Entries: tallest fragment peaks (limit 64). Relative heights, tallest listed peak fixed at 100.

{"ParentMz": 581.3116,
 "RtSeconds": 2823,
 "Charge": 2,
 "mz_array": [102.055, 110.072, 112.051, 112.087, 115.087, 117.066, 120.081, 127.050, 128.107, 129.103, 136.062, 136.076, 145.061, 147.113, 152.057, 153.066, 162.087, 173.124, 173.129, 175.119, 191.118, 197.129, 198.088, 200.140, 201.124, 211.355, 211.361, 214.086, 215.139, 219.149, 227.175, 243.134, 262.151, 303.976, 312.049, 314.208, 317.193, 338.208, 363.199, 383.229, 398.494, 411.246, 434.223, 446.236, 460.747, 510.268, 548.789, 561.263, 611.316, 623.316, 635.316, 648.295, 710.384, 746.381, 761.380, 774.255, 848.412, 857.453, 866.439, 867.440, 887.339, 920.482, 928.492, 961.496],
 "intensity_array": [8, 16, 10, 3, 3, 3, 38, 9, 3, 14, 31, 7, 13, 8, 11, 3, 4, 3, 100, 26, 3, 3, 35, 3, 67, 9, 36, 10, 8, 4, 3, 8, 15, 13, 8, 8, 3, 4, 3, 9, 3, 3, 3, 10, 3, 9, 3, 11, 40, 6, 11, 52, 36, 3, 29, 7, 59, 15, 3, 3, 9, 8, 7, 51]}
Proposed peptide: SILSISDEAAR
Confidence: high
Modified residues: none; Elemental formula: C48H84N14O19; Cleavages seen: 8 of 10; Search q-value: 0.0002; Taxon: Mus musculus
Marked peaks:
  102.055 immonium E
  112.087 immonium R-NH3
  173.129 a2
  175.119 y1
  201.124 b2
  227.175 int(IL)
  314.208 b3
  317.193 y3
  383.229 b4-H2O
  446.236 y4
  561.263 y5
  648.295 y6
  761.380 y7
  848.412 y8
  961.496 y9

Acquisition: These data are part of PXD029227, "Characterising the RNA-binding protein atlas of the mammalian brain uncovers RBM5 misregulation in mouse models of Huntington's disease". The sample was sourced from Mus musculus. The sample was digested using trypsin. Method used for fragmentation: HCD.